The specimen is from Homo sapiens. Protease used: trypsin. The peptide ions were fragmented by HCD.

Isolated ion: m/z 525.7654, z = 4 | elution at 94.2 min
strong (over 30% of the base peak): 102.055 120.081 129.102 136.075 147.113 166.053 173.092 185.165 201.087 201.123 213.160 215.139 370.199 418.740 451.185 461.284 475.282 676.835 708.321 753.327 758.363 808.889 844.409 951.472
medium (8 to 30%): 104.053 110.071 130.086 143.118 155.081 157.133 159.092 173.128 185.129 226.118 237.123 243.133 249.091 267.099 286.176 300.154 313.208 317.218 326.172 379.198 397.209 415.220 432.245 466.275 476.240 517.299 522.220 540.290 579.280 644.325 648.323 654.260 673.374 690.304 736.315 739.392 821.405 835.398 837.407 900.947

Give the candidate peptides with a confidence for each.
AEVLATYGTDKPDTRFGMK
Conf.: 0.99
Other contenders: none in contention

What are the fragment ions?
- b2, 201.087
- a2, 173.092
- y1-H2O, 129.102
- y12^2, 676.835
- immonium E, 102.055
- y1, 147.113
- y15^2, 844.409
- immonium Y, 136.075
- y14^2, 808.889
- y13^2, 758.363
- y8, 951.472
- y6^2, 370.199
- immonium F, 120.081
- y1-NH3, 130.086
- b3, 300.154
- y6, 739.392
- int LAT, 286.176
- y16^2, 900.947
- y9^2, 540.290
- y11^2, 648.323
- y15-H2O^2, 835.398
- immonium M, 104.053
- y8^2, 476.240